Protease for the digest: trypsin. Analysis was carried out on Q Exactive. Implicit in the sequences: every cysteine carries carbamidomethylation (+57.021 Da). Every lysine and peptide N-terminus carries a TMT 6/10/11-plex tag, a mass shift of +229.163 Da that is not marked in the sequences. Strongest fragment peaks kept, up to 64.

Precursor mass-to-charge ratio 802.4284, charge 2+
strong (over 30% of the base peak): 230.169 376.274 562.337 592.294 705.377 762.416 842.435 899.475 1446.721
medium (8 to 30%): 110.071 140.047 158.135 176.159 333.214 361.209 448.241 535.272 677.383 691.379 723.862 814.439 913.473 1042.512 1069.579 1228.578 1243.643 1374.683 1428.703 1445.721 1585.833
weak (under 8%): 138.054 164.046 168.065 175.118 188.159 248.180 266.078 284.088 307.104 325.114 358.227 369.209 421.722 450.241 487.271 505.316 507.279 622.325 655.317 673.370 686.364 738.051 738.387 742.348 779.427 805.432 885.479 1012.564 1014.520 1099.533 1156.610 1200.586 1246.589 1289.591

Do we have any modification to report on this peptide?
No modification to report.

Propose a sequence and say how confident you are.
MSSGIHAEGEK
Estimated probability: 99%
Runners-up: -

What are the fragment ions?
110.071  H immonium
230.169  whole tag
333.214  a1
361.209  b1
376.274  y1
421.722  b6++
448.241  b2
450.241  y6++
505.316  y2
507.279  a3
535.272  b3
562.337  y3
592.294  b4
622.325  y10++
673.370  y4-H2O
677.383  a5
691.379  y4
705.377  b5
762.416  y5
814.439  a6
842.435  b6
885.479  a7
899.475  y6
913.473  b7
1012.564  y7
1014.520  a8
1042.512  b8
1069.579  y8
1099.533  b9
1156.610  y9
1200.586  a10
1228.578  b10
1243.643  y10

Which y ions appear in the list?
y1, y2, y3, y4, y5, y6, y7, y8, y9 and y10.